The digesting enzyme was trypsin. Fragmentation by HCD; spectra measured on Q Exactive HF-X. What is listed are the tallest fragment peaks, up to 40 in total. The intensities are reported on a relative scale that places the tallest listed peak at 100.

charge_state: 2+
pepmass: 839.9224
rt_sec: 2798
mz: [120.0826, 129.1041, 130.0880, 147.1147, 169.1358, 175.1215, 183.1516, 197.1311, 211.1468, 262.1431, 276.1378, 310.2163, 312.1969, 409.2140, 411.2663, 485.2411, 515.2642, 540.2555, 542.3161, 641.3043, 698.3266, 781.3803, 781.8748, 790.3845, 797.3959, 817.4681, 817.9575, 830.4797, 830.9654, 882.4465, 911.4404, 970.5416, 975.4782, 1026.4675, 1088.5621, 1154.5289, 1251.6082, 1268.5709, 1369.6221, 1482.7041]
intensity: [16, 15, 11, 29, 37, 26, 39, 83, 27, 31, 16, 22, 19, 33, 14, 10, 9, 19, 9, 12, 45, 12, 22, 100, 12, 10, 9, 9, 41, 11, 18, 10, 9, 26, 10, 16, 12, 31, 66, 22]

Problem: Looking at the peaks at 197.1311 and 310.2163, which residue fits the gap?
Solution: The separation is 113.0852, consistent with leucine or isoleucine (L/I) at residue mass 113.0841.

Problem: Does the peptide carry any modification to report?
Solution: Modifications to report: none.

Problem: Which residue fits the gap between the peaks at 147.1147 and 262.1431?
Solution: A residue mass of 115.0269, that of aspartate (D), matches the observed gap of 115.0284.

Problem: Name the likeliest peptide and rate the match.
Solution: VPITNQDNVGTMFDK
P(correct): 0.99

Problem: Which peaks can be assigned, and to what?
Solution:
| m/z | ion |
|---|---|
| 120.08 | immonium F |
| 129.10 | y1-H2O+ |
| 130.09 | y1-NH3+ |
| 147.11 | y1+ |
| 169.14 | a2+ |
| 183.15 | int(PI-CO) |
| 197.13 | b2+ |
| 211.15 | int(PI) |
| 262.14 | y2+ |
| 310.22 | b3+ |
| 312.20 | int(PIT) |
| 409.21 | y3+ |
| 411.27 | b4+ |
| 540.26 | y4+ |
| 641.30 | y5+ |
| 698.33 | y6+ |
| 781.38 | y14-H2O++ |
| 781.87 | y14-NH3++ |
| 790.38 | y14++ |
| 797.40 | y7+ |
| 882.45 | b8+ |
| 911.44 | y8+ |
| 1026.47 | y9+ |
| 1154.53 | y10+ |
| 1268.57 | y11+ |
| 1369.62 | y12+ |
| 1482.70 | y13+ |